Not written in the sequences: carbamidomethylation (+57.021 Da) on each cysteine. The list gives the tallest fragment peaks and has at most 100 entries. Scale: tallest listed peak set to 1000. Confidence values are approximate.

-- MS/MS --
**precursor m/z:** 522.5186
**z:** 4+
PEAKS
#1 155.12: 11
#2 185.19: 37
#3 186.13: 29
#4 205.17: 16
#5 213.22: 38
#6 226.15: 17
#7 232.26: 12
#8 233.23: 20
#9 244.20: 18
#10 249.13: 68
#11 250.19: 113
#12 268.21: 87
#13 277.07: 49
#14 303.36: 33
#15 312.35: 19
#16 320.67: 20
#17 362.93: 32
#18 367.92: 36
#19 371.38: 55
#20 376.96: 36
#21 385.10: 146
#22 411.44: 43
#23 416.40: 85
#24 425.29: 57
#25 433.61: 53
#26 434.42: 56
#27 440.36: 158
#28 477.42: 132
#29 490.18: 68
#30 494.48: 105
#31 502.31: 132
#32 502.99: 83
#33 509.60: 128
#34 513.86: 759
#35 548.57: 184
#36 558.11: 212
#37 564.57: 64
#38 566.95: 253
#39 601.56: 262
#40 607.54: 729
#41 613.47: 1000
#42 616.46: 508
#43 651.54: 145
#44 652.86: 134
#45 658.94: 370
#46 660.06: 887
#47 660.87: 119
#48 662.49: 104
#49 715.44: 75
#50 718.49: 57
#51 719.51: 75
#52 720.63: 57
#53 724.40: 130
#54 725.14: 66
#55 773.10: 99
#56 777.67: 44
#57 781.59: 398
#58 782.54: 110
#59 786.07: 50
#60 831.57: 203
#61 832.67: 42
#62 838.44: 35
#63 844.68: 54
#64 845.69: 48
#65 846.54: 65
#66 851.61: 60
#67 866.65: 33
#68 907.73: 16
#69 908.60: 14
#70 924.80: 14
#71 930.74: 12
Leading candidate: LK[Label:13C(6)15N(2)]FENESVEHFANHEIK[Label:13C(6)15N(2)] (0.50); LK[Label:13C(6)15N(2)]FENESVEHFANHELK[Label:13C(6)15N(2)] (0.50)
The I/L forms fit the peaks equally well.
Fragment ions for the leading candidate: 233.23: b2-NH3, 250.19: b2, 268.21: y2, 385.10: b6^2, 440.36: y11^3, 502.31: y8^2, 566.95: y9^2, 607.54: b15^3 or y10-H2O^2, 613.47: y15^3, 616.46: y10^2, 658.94: y16^3, 660.06: y11^2, 719.51: y6, 724.40: y12^2, 777.67: b13^2, 781.59: y13^2, 838.44: b7-H2O, 866.65: y7

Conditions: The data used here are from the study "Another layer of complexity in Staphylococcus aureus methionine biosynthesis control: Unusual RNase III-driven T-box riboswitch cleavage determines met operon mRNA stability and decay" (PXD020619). Origin (species): Staphylococcus aureus subsp. aureus str. Newman. Conditions of this sample: strain: Newman; material: cells; medium: chemically defined medium without methionine; treatment: methionine addition after methionine deprivation; dose: 10 mM methionine. The enzyme used for digestion was trypsin. The fragment scans are low resolution (about ±0.5 m/z).